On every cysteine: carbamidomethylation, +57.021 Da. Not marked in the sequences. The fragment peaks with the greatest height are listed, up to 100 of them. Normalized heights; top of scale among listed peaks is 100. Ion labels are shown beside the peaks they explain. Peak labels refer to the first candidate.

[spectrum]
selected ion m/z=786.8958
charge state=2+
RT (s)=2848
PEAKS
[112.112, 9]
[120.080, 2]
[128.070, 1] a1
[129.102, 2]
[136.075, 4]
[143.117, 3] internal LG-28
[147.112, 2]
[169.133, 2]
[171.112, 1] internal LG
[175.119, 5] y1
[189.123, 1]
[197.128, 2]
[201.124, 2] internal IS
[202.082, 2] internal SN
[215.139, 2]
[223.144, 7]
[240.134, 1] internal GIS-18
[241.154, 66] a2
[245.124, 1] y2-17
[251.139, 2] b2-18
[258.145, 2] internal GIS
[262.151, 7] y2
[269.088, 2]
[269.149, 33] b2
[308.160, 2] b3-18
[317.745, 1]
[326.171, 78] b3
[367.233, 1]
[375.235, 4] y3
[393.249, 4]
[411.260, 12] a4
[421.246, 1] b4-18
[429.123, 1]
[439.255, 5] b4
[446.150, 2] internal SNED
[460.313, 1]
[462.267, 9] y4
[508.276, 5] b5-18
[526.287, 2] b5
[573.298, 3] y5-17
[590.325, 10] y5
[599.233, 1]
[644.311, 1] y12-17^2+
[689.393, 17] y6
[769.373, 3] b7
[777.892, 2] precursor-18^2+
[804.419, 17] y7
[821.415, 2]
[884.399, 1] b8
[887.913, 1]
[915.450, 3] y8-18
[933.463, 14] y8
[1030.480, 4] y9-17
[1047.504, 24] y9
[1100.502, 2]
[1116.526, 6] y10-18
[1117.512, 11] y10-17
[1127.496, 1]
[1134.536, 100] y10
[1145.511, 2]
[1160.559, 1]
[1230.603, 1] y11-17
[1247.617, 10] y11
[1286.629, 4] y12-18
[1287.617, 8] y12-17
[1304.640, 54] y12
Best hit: (+26)-ELGISNEDVQSLSR (0.85) / anything else (0.15)
Modified residues: an acetaldehyde adduct on the N-terminus
Intensity explained: 91%
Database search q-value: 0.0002
Precursor neutral mass: 1571.777 Da
Residues whose order the peaks leave open: E1-L2

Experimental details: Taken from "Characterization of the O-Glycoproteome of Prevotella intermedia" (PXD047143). The sample was sourced from Prevotella intermedia ATCC 25611 = DSM 20706. Digestion protease: trypsin. Instrument: Orbitrap Fusion Lumos.